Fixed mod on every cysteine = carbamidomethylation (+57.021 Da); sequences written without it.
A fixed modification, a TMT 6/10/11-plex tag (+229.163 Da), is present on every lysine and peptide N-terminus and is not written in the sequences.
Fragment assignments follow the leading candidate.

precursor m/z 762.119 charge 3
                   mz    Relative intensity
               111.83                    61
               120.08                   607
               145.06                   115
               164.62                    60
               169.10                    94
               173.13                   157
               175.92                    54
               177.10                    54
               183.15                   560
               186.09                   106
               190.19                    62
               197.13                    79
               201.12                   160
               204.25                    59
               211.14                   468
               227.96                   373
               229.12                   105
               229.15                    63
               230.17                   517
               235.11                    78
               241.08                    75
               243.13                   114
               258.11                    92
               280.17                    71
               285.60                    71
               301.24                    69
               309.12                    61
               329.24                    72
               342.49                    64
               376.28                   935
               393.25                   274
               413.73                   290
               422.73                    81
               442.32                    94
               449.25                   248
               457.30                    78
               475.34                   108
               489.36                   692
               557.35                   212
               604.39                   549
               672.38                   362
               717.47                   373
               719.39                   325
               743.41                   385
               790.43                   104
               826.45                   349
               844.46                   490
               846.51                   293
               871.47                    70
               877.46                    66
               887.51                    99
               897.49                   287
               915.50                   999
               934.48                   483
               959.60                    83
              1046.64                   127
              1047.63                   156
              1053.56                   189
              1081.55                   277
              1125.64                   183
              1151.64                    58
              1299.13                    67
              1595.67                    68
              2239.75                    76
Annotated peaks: y1 376.28, y2 489.36, y3 604.39, y4 717.47, y5 846.51, y6 959.60, y7 1046.64, b1 329.24, b2 442.32, b3 557.35, b4 672.38, b5 743.41, b6 844.46, b7 915.50, b9 1125.64, b6-H2O 826.45, b7-H2O 897.49, a1 301.24, a7 887.51, internal AP 169.10, internal IS-CO 173.13, internal PL-CO 183.15, internal IS 201.12, internal PL 211.14, internal LD 229.12, internal LE 243.13, intact tag 230.17, y7 13C 1047.63
What it could be:
  VLDDATAPLISLELDLK | 99%
Elemental formula: C98[13C]8H180N20[15N]2O32
Calculated monoisotopic mass: 2283.3343 Da
Explained intensity: 64%
Bond coverage: 15 of 16
Source protein: LD30416p (l(2)05287, Q95RG7)
Residues: 54-70
Taxon: Drosophila melanogaster
Observed mass: 2283.335 Da
Residues whose order the peaks leave open: P8-L9

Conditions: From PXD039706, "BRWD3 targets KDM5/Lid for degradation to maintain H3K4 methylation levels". Taxonomy: Drosophila melanogaster. Sample details: material: embryos; time: 18-24 h after egg laying; extract: anti-HA immunoprecipitation; mixed conditions: BRWD3-HA IP and Oregon-R control IP, 3 replicates each. The protease used was trypsin. The instrument in this experiment was Orbitrap Fusion; ions were fragmented by HCD.